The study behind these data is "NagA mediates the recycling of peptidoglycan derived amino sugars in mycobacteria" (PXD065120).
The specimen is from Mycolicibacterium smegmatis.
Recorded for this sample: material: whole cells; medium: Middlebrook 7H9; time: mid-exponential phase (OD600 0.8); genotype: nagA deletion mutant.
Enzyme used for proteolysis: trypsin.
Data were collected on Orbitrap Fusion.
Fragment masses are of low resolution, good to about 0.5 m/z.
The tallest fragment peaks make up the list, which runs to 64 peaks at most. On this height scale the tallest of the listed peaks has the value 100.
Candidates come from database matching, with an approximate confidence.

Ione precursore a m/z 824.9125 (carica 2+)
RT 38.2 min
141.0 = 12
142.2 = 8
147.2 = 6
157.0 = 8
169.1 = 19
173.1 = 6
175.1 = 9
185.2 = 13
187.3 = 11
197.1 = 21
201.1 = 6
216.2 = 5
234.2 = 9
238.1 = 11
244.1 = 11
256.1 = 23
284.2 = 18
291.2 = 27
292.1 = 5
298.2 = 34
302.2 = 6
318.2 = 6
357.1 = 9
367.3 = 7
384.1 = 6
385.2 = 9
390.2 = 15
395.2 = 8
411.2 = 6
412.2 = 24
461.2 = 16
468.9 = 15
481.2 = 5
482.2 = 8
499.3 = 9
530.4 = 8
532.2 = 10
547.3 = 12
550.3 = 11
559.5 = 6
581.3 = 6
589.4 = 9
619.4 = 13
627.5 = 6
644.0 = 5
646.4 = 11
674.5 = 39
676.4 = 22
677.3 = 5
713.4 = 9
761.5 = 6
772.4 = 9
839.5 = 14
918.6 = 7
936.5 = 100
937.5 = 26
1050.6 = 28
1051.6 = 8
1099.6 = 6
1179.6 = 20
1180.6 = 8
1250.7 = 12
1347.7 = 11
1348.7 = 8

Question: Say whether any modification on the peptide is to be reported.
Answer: None.

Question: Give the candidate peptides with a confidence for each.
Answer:
1. LTSPAENPYGSAAVGSK, 0.99

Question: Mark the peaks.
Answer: {"y1+": 147.2, "a2+": 187.3, "b2-H2O+": 197.1, "y2-H2O+": 216.2, "y2+": 234.2, "b3-H2O+": 284.2, "y3+": 291.2, "b3+": 302.2, "y4+": 390.2, "y9-H2O++": 411.2, "y5+": 461.2, "y10++": 468.9, "b6-H2O+": 581.3, "y7+": 619.4, "y14++": 674.5, "y8+": 676.4, "y8+ 13C": 677.3, "b7+": 713.4, "y9+": 839.5, "y10-H2O+": 918.6, "y10+": 936.5, "y10+ 13C": 937.5, "y11+": 1050.6, "y11+ 13C": 1051.6, "b11-H2O+": 1099.6, "y12+": 1179.6, "y12+ 13C": 1180.6, "y13+": 1250.7, "y14+": 1347.7, "y14+ 13C": 1348.7}

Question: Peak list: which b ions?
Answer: b3 and b7.

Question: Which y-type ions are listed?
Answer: y1, y2, y3, y4, y5, y7, y8, y9, y10, y11, y12, y13 and y14.